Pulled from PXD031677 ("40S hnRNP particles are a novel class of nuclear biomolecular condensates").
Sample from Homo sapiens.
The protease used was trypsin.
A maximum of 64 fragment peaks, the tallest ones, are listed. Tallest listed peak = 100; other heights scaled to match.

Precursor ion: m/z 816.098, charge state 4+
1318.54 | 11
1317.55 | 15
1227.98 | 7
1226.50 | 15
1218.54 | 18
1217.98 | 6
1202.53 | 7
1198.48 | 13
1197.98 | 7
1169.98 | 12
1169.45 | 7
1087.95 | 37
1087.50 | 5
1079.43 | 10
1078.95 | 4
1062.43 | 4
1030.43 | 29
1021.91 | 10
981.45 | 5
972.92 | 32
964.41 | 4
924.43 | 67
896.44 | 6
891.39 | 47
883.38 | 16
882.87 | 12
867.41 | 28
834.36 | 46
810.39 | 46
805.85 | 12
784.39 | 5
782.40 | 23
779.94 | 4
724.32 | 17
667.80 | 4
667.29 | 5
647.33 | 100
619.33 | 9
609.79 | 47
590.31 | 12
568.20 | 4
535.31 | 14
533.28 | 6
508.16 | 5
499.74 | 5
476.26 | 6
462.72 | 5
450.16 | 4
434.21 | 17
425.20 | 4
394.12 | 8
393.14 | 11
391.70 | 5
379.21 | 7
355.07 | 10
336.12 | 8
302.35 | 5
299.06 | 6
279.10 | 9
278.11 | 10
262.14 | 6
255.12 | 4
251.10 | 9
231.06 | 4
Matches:
1. R[+28.0313]GAYGGGYGGYDDYNGYNDGYGFGSDRFGR - 85%
Mods: dimethylation on R1
Calculated monoisotopic mass: 3260.3609 Da
Matched intensity: 88%
Cleavages seen: 19 of 29
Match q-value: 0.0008
Protein: Heterogeneous nuclear ribonucleoprotein H (HNRNPH1, P31943)
Protein positions: 233-262
Species: Homo sapiens
Measured neutral mass: 3260.363 Da
Residues the ladder does not order: R1-Y4, G20-Y21, G22-D26, F28-R30
Annotation: y3 = 379.21, y4 = 535.31, y9²⁺ = 499.74, y11²⁺ = 609.79, y12²⁺ = 667.29, y13²⁺ = 724.32, y14²⁺ = 805.85, y15²⁺ = 834.36, y16²⁺ = 891.39, y17²⁺ = 972.92, y18²⁺ = 1030.43, y19²⁺ = 1087.95, y20²⁺ = 1169.45, y21²⁺ = 1197.98, y22²⁺ = 1226.50, b4 = 476.26, b5 = 533.28, b6 = 590.31, b7 = 647.33, b8 = 810.39, b9 = 867.41, b9²⁺ = 434.21, b10 = 924.43, b10²⁺ = 462.72, b11 = 1087.50, b12 = 1202.53, b13 = 1317.55, y9-NH3 = 981.45, y16-NH3²⁺ = 882.87, y17-NH3²⁺ = 964.41, y18-NH3²⁺ = 1021.91, y19-H2O²⁺ = 1078.95, y19-NH3²⁺ = 1079.43, y22-NH3²⁺ = 1217.98, b9-H2O²⁺ = 425.20, a7 = 619.33, a8 = 782.40, a10 = 896.44, internal-DD = 231.06, internal-YD-CO = 251.10, internal-YN = 278.11, internal-YD = 279.10, internal-GYD = 336.12, internal-DYN = 393.14, internal-YDD = 394.12, internal-DDYN = 508.16, y16-NH3²⁺ 13C = 883.38, y21²⁺ 13C = 1198.48